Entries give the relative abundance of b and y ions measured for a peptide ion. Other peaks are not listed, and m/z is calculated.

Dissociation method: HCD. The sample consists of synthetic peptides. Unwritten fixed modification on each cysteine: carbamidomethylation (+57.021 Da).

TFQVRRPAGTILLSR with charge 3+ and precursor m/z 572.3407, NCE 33
> (175.119 100) y1+
> (249.123 38) b2+
> (262.151 7) y2+
> (375.235 26) y3+
> (377.182 14) b3+
> (394.730 72) b6++
> (464.285 15) y9++
> (488.319 44) y4+
> (507.286 8) b9++
> (542.335 33) y10++
> (557.809 9) b10++
> (601.403 25) y5+
> (614.352 39) b11++
> (632.352 5) b5+
> (669.920 7) y12++
> (670.893 95) b12++
> (702.451 13) y6+
> (727.436 82) b13++
> (733.949 15) y13++
> (770.952 77) b14++
> (830.509 7) y8+
> (885.505 39) b7+
> (927.562 76) y9+

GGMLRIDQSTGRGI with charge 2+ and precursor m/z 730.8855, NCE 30
> (132.102 6) y1+
> (246.091 11) b3+
> (515.276 9) b5+
> (590.326 13) y6+
> (636.828 48) b12++
> (665.338 10) b13++
> (718.384 91) y7+
> (743.387 100) b7+
> (833.411 16) y8+
> (871.445 8) b8+
> (946.495 21) y9+
> (958.477 7) b9+
> (1059.525 7) b10+

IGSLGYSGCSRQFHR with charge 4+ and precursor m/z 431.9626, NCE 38
> (171.113 25) b2+
> (175.119 100) y1+
> (258.145 18) b3+
> (312.178 16) y2+
> (372.207 4) y5++
> (415.723 15) y6++
> (428.250 3) b5+
> (433.200 3) y10+++
> (459.246 16) y3+
> (495.738 12) y7++
> (524.249 51) y8++
> (567.765 75) y9++
> (587.305 21) y4+
> (649.296 16) y10++
> (677.807 48) y11++
> (734.349 5) y12++

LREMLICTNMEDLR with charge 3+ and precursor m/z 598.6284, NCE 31
> (175.119 16) y1+
> (288.203 57) y2+
> (322.183 4) b5++
> (332.160 4) y5++
> (378.725 3) b6++
> (389.182 2) y6++
> (399.235 3) b3+
> (403.230 13) y3+
> (519.721 4) y8++
> (530.276 26) b4+
> (532.273 34) y4+
> (631.806 2) b10++
> (643.360 100) b5+
> (663.313 37) y5+
> (756.444 75) b6+
> (777.356 40) y6+
> (878.404 46) y7+
> (916.474 11) b7+
> (1017.522 4) b8+
> (1038.434 29) y8+
> (1131.565 8) b9+
> (1151.518 2) y9+

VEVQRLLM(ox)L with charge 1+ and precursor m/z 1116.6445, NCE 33
> (229.118 31) b2+
> (328.187 22) b3+
> (456.245 18) b4+
> (612.346 100) b5+
> (725.430 38) b6+
> (838.515 37) b7+
> (888.534 44) y7+
> (985.550 34) b8+

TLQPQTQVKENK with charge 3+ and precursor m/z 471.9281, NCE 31
> (131.081 2) y2++
> (147.113 10) y1+
> (215.139 26) b2+
> (261.156 16) y2+
> (343.198 6) b3+
> (390.198 6) y3+
> (423.738 7) y7++
> (487.767 6) y8++
> (518.293 12) y4+
> (536.293 100) y9++
> (568.309 2) b5+
> (600.323 6) y10++
> (617.362 8) y5+
> (745.420 5) y6+
> (846.468 18) y7+
> (974.527 5) y8+
> (1071.579 2) y9+